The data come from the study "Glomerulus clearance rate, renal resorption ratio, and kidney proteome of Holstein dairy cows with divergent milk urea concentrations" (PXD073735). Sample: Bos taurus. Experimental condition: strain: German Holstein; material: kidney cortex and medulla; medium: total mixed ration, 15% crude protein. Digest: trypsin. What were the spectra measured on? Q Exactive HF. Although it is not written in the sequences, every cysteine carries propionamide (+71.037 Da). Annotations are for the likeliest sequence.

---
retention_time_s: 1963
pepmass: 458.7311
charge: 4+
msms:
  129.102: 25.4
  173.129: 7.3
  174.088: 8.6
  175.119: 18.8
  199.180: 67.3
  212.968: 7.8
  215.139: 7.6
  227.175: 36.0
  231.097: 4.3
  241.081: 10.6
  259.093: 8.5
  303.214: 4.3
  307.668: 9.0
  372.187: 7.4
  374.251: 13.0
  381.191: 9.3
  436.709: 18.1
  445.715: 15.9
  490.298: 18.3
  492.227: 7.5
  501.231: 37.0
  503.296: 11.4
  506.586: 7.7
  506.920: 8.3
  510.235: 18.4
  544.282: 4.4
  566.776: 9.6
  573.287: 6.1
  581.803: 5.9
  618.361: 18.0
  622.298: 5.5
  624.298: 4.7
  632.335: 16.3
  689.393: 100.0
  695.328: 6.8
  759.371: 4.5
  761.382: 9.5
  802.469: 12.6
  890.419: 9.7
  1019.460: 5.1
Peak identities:
y1 +R: 175.119
y2 +K: 303.214
y3 +A: 374.251
y4 +E: 503.296
y5 +E: 632.335
y6 +E: 761.382
y6^2+: 381.191
y7 +E: 890.419
y7^2+: 445.715
y8 +E: 1019.460
y8^2+: 510.235
y9^2+ +L: 566.776
y11^2+ +EQ: 695.328
y12^2+ +K: 759.371
y12^3+: 506.586
y13^3+ +L: 544.282
y14^3+ +S: 573.287
y5-18^2+: 307.668
y6-18^2+: 372.187
y7-18^2+: 436.709
y8-18^2+: 501.231
y10-17^2+: 622.298
a2: 174.088
internal EE-28: 231.097
internal EE-18: 241.081
internal EE: 259.093
y12^3+ M+1: 506.920
Putative peptide: NSLKEQLEEEEEAKR
Chance of being right: 99%
PTMs: none
Monoisotopic mass: 1830.8959 Da
Precursor mass error: -0.3 ppm
Share of listed intensity explained: 48%
Backbone bonds with an ion: 13 of 14
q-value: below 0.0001
Protein match: Myosin-9 (MYH9, F1MQ37)
Location: 1339-1353
Observed mass: 1830.895 Da
Stretches of unproven order: E5-Q6